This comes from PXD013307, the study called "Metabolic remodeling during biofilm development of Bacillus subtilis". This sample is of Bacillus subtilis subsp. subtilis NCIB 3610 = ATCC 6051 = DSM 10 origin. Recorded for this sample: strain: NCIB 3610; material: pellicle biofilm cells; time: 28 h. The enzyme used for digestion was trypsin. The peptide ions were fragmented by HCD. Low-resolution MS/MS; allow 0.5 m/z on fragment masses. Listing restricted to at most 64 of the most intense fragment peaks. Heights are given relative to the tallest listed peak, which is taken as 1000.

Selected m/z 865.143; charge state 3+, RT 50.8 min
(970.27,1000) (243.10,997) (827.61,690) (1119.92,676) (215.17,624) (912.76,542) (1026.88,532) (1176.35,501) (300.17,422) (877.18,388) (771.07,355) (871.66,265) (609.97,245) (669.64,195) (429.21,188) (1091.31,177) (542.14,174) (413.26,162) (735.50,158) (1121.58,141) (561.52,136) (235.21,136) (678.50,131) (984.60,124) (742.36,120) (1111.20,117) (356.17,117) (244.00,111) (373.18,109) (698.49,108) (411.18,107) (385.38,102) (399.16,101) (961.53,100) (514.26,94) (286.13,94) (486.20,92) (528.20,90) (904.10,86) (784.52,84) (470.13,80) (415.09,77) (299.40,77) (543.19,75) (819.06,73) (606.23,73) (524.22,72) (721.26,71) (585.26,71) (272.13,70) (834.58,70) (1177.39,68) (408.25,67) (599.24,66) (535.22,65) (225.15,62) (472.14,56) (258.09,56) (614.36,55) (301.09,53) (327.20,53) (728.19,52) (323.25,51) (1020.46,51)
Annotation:
- y3 +VVR, 373.18
- y6 +AAV, 614.36
- y9 +IEQ, 984.60
- y10 +H, 1121.58
- y10++, 561.52
- y11++ +P, 609.97
- y12++ +H, 678.50
- y13++ +N, 735.50
- y14++ +A, 771.07
- y15++ +L, 827.61
- y16++ +V, 877.18
- y17++ +A, 912.76
- y18++ +D, 970.27
- y19++ +I, 1026.88
- y20++ +E, 1091.31
- y21++ +G, 1119.92
- y22++ +L, 1176.35
- y22+++, 784.52
- b2 +IE, 243.10
- b3 +L, 356.17
- b4 +G, 413.26
- b5 +E, 542.14
- b21++, 1111.20
- b2-H2O, 225.15
- b5-H2O, 524.22
- a2, 215.17
- a5 or y14+++, 514.26
- y7 or a7, 742.36
First choice: IELGEIDAVLANHPHIEQAAVVVR
Conf.: almost certain, 99%
Monoisotopic mass: 2592.4024 Da
Explained intensity: 71%
Cleavages seen: 16 of 23
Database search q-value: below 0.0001
Protein: Dimodular nonribosomal peptide synthase (dhbF, P45745)
Location: 865-888
Organism: Bacillus subtilis
Precursor neutral mass: 2592.407 Da
Order not fixed by the main ion series: I1-E2, I16-Q18, A19-V21, V22-R24